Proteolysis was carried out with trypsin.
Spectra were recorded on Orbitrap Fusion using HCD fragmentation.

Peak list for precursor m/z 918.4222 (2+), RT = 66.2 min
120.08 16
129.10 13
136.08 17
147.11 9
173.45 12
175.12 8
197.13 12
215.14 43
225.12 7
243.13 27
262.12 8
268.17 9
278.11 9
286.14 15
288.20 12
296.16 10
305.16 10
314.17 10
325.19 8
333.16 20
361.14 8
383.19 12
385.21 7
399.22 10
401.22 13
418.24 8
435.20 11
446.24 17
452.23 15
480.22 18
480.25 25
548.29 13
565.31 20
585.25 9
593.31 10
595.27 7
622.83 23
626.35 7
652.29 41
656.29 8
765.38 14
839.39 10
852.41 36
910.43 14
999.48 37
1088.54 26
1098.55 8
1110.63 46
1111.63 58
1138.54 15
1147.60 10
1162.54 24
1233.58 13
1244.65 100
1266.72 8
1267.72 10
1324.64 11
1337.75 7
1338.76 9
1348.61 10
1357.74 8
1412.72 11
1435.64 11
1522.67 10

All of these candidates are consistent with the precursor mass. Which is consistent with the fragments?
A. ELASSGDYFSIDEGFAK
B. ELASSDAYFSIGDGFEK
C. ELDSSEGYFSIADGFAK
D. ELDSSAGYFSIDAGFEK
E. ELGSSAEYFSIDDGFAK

Candidate B: ELASSDAYFSIGDGFEK. b and y ions that find a matching peak: 6 for A, 14 for B, 2 for C, 4 for D and 7 for E.

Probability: 99%
Fragment matches:
* 120.08 = immonium F
* 129.10 = y1-H2O
* 136.08 = immonium Y
* 147.11 = y1
* 215.14 = a2
* 225.12 = b2-H2O
* 243.13 = b2
* 286.14 = internal-IGD
* 296.16 = b3-H2O
* 314.17 = b3
* 361.14 = internal-ASSD
* 383.19 = b4-H2O
* 480.25 = y4
* 585.25 = b6-H2O
* 595.27 = y5
* 652.29 = y6
* 656.29 = b7-H2O
* 765.38 = y7
* 852.41 = y8
* 999.48 = y9
* 1162.54 = y10
* 1233.58 = y11
* 1348.61 = y12
* 1435.64 = y13
* 1522.67 = y14
Another precursor seems to contribute: FGGAFLPPELEEQFKK [z=2] - b3 262.12, b4 333.16, b5 480.22, b6 593.31, y9 1147.60, y10 1244.65, y11 1357.74